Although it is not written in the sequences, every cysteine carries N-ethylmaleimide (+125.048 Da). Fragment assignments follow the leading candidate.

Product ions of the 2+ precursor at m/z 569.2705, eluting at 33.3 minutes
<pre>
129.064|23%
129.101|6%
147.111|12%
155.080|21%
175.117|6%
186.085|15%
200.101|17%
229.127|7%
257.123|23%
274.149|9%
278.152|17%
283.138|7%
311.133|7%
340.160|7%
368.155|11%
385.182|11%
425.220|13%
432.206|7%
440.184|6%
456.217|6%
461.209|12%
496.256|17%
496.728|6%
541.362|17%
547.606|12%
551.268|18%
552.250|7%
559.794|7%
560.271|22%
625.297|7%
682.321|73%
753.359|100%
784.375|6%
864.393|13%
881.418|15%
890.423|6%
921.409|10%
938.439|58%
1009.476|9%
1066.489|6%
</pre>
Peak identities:
  147.111 y1 +K
  278.152 y2 +M
  425.220 y3 +F
  496.256 y4 +A
  625.297 y5 +E
  682.321 y6 +G
  753.359 y7 +A
  881.418 y8 +Q
  938.439 y9 +G
  1009.476 y10 +A
  1066.489 y11 +G
  129.064 b2 +AG
  200.101 b3 +A
  257.123 b4 +G
  385.182 b5 +Q
  456.217 b6 +A
  129.101 y1-18
  864.393 y8-17
  432.206 y8-18^2+
  921.409 y9-17
  461.209 y9-17^2+
  496.728 y10-17^2+
  368.155 b5-17
  229.127 a4
  560.271 precursor-18^2+
  186.085 int. GQ
Sequence: AGAGQAGEAFMK (confidence 0.99)
Chemical formula: C48H76N14O16S
Monoisotopic mass: 1136.5284 Da
Matched intensity: 79%
Bonds covered: 11 of 11
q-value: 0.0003
Order taken from the database: none

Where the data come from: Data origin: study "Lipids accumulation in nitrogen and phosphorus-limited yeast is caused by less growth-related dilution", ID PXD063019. Organisms in this study: Yarrowia lipolytica and Rhodotorula toruloides. Sample details: strain: IFO0880; material: cells; method: label-free data-dependent acquisition, Orbitrap Fusion Lumos. Cleavage enzyme: trypsin. Fragmentation used: HCD.